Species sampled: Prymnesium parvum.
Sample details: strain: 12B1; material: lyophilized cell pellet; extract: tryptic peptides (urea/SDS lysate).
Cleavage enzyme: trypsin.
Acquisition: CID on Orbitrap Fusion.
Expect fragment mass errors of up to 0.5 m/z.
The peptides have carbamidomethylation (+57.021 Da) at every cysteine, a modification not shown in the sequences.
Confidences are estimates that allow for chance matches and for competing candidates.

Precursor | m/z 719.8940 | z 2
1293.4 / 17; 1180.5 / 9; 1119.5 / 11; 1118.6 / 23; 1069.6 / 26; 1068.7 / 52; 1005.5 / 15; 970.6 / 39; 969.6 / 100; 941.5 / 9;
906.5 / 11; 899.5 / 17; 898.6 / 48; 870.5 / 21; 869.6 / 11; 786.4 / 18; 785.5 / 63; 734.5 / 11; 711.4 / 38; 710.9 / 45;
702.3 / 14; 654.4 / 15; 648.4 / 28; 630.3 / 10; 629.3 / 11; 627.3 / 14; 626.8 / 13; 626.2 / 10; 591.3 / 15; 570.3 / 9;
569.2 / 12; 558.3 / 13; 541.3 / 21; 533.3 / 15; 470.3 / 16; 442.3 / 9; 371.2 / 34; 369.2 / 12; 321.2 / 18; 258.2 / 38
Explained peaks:
m/z 258.2: b3
m/z 321.2: y3
m/z 371.2: b4
m/z 442.3: a5
m/z 470.3: b5
m/z 533.3: y5
m/z 541.3: b6
m/z 591.3: y11^2
m/z 648.4: y6
m/z 654.4: b7
m/z 710.9: p-H2O^2
m/z 785.5: y7
m/z 786.4: y7 13C
m/z 898.6: y8
m/z 899.5: y8 13C
m/z 906.5: b9
m/z 969.6: y9
m/z 970.6: y9 13C
m/z 1005.5: b10
m/z 1068.7: y10
m/z 1069.6: y10 13C
m/z 1118.6: b11
m/z 1119.5: b11 13C
Candidate peptides: {"DAALVALHDVLSSK": "high"}
Chemical formula: C63H107N17O21; Precursor error: -6.5 ppm; Matched intensity: 74%; Bond coverage: 9 of 13; Source protein: Eukaryotic translation initiation factor 3 subunit A (AB1Y20_015703, A0AB34JZA6); Residues: 24-37; Order taken from the database: D1-A3, S12-K14